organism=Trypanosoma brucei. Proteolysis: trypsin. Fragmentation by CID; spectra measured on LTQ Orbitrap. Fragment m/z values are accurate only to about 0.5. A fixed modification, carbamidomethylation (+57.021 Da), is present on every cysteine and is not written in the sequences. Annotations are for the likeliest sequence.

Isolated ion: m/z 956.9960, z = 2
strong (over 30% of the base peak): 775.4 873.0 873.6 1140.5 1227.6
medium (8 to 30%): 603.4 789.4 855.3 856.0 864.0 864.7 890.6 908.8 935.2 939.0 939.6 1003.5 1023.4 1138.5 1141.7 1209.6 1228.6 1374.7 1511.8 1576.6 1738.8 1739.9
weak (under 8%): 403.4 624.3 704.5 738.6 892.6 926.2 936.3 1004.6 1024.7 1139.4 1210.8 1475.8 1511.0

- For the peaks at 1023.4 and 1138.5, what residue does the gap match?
  The distance between the peaks is 115.1, which fits the residue mass of aspartate (D), 115.0.

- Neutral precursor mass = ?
  A neutral mass of 1911.977 Da follows from (m/z − 1.00728) × 2.

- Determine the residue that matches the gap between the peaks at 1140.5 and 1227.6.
  The distance between the peaks is 87.1, which fits the residue mass of serine (S), 87.0.

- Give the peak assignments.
  403.4: y3, 603.4: y5, 704.5: y6, 775.4: y7, 890.6: y8, 1003.5: y9, 1140.5: y10, 1227.6: y11, 1374.7: y12, 1475.8: y13, 738.6: y13²⁺, 873.0: y16²⁺, 908.8: y17²⁺, 1023.4: b10, 1138.5: b11, 1209.6: b12, 1738.8: b17, 864.0: y16-H2O²⁺, 892.6: b9-H2O, 1004.6: y9 M+1, 1139.4: b11 M+1, 1228.6: y11 M+1, 1739.9: b17 M+1

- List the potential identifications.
  PAPATTFSHLDATTVLDR
Reliability: confident, 99%
Could also be: none